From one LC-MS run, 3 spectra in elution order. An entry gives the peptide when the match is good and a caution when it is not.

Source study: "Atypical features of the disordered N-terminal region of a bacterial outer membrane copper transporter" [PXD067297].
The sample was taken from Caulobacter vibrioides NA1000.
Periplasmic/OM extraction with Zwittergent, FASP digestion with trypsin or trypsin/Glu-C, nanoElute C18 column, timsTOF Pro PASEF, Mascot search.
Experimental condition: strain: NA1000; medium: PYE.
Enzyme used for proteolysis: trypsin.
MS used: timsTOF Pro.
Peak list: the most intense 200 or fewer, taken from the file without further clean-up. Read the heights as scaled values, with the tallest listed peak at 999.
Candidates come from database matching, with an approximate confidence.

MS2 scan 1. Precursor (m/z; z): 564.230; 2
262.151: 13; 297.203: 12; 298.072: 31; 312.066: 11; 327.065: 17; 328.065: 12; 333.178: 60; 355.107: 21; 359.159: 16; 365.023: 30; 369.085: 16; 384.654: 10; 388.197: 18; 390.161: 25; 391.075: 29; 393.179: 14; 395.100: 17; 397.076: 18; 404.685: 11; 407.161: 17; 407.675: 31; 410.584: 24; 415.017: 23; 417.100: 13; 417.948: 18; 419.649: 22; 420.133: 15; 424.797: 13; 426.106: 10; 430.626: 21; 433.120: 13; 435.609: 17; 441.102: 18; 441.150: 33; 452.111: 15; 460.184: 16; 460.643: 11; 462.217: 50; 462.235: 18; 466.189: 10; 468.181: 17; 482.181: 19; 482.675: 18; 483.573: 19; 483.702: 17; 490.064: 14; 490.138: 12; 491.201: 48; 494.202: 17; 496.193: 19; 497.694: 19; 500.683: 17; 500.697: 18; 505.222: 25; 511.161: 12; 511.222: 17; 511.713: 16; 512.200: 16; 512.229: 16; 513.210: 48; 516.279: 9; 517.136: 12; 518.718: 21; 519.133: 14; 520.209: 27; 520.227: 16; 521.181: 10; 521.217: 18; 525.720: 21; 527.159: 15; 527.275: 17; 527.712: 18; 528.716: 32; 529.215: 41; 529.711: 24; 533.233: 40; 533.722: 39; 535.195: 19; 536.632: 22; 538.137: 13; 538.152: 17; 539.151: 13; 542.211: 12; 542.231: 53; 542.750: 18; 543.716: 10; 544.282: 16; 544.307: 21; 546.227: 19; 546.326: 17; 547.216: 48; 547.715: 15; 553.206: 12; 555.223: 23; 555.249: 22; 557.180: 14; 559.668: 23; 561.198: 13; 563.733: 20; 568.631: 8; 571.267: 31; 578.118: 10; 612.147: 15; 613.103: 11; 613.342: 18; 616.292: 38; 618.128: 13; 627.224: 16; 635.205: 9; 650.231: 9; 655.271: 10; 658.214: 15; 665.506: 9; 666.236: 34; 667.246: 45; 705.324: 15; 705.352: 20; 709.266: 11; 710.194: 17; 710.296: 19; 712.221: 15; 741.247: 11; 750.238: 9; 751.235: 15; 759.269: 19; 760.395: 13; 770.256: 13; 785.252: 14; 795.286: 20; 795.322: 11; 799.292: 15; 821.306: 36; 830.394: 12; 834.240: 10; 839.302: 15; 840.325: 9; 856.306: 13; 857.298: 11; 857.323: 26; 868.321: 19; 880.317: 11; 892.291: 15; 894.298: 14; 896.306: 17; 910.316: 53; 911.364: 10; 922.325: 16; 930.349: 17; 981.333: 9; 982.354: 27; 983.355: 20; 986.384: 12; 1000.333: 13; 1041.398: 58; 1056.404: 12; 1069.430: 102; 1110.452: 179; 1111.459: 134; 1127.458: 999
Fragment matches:
y3 333.178
y4 462.217
b9-H2O^2 482.181
b9-NH3^2 482.675
y9-NH3^2 520.209
y9^2 528.716
y9^2 isotope 529.215
b5 538.152
parent-H2O^2 555.223
b6 666.236
b7 795.286
y7-H2O 839.302
y7 857.323
b8-H2O 892.291
b8 910.316
y9 1056.404
parent 1127.458
Candidates: {"AAQVDKEDAK with an iron(III) ion in place of three protons (+52.911 Da); the site is not settled": 0.40, "something else": 0.60}
Measured neutral mass: 1126.445 Da

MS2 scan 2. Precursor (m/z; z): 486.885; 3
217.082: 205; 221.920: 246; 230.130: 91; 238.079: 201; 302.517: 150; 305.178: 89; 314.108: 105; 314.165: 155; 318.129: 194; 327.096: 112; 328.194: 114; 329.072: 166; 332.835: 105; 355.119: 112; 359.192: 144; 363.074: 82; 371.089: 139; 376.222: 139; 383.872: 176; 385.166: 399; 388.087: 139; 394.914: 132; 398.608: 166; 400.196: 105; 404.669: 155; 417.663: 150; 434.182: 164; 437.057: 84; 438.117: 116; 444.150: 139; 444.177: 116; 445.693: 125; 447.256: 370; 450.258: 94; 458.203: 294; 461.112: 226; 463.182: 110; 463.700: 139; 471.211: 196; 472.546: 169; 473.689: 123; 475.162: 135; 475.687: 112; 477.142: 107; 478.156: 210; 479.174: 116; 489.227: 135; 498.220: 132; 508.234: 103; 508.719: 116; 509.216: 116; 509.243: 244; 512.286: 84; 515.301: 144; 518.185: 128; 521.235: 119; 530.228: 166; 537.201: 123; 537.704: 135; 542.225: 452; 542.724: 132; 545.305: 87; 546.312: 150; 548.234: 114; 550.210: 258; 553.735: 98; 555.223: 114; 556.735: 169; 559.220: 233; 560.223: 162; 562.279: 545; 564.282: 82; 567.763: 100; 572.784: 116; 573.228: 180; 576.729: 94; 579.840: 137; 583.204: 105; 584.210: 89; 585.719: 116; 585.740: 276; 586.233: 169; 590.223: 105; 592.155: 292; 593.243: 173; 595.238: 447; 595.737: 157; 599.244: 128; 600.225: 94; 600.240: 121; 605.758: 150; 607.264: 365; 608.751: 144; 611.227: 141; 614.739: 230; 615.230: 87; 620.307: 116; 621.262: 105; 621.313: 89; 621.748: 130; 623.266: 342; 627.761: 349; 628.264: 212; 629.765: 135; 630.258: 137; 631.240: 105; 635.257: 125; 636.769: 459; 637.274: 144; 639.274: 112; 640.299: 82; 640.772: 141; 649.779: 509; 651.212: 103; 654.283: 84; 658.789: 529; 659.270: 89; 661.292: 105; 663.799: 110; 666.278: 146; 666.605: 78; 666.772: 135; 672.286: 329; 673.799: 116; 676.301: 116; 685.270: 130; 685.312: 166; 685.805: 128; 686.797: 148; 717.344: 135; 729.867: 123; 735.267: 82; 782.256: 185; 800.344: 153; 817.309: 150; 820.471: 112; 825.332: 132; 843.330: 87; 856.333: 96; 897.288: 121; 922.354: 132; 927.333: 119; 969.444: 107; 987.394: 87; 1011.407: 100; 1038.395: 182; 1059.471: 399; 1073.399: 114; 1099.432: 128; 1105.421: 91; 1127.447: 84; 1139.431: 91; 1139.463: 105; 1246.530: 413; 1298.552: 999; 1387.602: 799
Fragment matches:
y3 305.178
y4-NH3 359.192
y4 376.222
y5 447.256
b6 471.211
y11-H2O^2 521.235
y11^2 530.228
y6-NH3 583.204
y6 600.225
y13^2 623.266
y14-H2O^2 649.779
y14^2 658.789
y15-H2O^2 685.312
y8 800.344
y11 1059.471
y14-H2O 1298.552
y15 1387.602
Candidates: {"AAAADASTVTDAASAK + a calcium ion in place of two protons (+37.947 Da) (site open)": 0.90}
Measured neutral mass: 1457.633 Da

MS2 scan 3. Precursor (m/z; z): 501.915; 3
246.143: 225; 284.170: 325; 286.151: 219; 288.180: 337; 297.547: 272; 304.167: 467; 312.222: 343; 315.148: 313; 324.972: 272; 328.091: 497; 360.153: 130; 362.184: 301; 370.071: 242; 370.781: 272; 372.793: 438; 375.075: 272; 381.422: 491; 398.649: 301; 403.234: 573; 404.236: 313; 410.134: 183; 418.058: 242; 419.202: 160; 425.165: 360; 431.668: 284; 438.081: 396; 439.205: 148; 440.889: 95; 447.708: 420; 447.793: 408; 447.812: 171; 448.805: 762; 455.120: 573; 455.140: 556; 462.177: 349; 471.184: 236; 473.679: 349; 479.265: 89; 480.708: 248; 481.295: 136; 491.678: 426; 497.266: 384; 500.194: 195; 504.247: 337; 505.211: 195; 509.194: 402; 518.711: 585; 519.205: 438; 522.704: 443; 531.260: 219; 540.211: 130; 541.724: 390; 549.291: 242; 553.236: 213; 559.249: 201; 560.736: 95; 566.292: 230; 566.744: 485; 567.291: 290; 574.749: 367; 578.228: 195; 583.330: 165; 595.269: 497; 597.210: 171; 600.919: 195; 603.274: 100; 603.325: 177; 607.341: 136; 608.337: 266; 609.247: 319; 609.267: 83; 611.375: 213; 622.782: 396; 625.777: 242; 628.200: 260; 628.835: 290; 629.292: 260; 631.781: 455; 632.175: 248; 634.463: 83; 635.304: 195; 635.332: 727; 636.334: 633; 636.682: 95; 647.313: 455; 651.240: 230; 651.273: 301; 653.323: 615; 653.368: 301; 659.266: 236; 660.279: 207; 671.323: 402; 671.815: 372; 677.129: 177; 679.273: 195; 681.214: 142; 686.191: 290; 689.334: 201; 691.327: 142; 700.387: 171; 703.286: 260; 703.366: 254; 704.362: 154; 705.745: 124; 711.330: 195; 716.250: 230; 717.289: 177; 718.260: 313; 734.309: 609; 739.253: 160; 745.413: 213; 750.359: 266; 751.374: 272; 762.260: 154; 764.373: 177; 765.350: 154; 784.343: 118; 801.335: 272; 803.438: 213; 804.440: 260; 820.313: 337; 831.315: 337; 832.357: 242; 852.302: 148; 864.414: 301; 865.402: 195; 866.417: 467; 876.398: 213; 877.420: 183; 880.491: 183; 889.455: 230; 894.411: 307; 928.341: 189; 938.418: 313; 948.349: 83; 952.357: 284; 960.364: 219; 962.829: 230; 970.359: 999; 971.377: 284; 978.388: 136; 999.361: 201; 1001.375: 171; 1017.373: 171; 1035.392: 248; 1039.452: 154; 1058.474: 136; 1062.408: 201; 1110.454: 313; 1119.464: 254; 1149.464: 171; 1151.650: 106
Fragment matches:
y2-H2O 286.151
y2 304.167
b3 312.222
y3 403.234
y3 isotope 404.236
y7^2 425.165
y9^2 540.211
y4 566.292
y5-H2O 635.304
y5 653.323
y7-H2O 831.315
y8-H2O 960.364
y8 978.388
y9-NH3 1062.408
Candidates: {"VVILTEDGSYVER with an aluminium ion in place of three protons (+23.958 Da); the site is not settled": 0.40, "something else": 0.60}
Measured neutral mass: 1502.723 Da